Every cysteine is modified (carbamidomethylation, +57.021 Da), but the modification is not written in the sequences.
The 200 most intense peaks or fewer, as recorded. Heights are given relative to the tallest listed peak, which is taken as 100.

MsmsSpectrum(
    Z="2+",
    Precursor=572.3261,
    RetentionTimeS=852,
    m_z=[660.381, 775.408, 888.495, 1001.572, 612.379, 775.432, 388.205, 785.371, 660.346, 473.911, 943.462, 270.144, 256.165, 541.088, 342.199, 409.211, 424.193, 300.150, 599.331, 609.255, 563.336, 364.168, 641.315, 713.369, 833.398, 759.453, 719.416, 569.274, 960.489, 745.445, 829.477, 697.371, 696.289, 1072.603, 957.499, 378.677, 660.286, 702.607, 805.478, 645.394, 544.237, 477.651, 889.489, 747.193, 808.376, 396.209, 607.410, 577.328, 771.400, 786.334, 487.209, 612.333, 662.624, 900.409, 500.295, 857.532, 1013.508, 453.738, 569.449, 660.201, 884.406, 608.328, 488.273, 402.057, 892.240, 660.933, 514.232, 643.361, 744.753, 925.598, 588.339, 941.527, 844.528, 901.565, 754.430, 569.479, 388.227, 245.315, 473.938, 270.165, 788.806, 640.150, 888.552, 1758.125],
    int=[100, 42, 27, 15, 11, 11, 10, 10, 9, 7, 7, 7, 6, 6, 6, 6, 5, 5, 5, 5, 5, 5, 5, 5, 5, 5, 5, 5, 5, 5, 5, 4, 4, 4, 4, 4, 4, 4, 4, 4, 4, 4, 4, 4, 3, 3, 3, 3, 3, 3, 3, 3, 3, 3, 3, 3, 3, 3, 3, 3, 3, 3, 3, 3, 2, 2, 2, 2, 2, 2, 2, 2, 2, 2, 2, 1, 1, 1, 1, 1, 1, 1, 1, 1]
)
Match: AALLDPFAAVR, probability 0.99
Monoisotopic mass: 1142.6448 Da
Mass error: -6.2 ppm
Cleavages seen: 6 of 10
Measured neutral mass: 1142.638 Da
Order not fixed by the main ion series: F7-R11
Ions assigned: 660.381 [y6]; 775.408 [y7]; 888.495 [y8]; 1001.572 [y9]; 388.205 [y7(2+)]; 256.165 [b3]; 342.199 [internal LLD]; 563.336 [y5]; 1072.603 [y10]; 643.361 [y6-17]

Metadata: Material from Mus musculus was analysed. Sample details: material: sperm; genotype: Lrrc23 knockout; extract: urea lysate, trypsin digest. The protease here was trypsin. The instrument was timsTOF Pro.